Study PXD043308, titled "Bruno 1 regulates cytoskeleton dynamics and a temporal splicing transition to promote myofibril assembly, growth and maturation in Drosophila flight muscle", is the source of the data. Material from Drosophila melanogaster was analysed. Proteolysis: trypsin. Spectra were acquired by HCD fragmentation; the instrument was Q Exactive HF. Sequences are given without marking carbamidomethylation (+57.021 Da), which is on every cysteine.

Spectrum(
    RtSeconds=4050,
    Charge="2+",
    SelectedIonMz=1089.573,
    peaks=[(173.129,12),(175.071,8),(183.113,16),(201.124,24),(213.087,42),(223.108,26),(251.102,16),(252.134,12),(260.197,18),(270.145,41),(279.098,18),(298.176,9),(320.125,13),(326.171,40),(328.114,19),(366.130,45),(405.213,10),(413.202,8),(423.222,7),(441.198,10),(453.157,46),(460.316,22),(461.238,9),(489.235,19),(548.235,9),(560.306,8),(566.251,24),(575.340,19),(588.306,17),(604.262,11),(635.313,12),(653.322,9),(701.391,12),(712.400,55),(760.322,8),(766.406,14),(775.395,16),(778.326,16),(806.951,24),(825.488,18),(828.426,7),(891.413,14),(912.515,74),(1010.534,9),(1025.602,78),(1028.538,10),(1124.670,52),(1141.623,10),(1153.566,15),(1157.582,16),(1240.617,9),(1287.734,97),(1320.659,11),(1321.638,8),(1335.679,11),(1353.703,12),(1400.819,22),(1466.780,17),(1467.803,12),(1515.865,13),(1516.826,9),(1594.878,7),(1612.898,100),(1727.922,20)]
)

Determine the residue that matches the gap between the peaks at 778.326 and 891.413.
Difference 113.087, in line with leucine or isoleucine (L/I) (residue mass 113.084).

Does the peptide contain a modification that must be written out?
No, none to report.

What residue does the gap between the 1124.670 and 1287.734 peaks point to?
The gap comes to 163.064. The residue that fits is tyrosine (Y), residue mass 163.063.

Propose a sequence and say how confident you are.
ISSYDPDIYVLSIHDSIIK (0.99)

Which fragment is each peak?
a2 173.129; int SS 175.071; b2-H2O 183.113; b2 201.124; int DP 213.087; int SY-CO 223.108; int SY 251.102; y2 260.197; b3-H2O 270.145; int YD 279.098; int PDI 326.171; int DPD 328.114; int SYD 366.130; int DPDI 441.198; y4 460.316; int PDIY 489.235; b5-H2O 548.235; b5 566.251; y5 575.340; int PDIYV 588.306; int PDIYVL 701.391; y6 712.400; b7-H2O 760.322; b7 778.326; y14++ 806.951; y7 825.488; b8 891.413; y8 912.515; y9 1025.602; y10 1124.670; y11 1287.734; y12 1400.819; y14-H2O 1594.878; y14 1612.898; y15 1727.922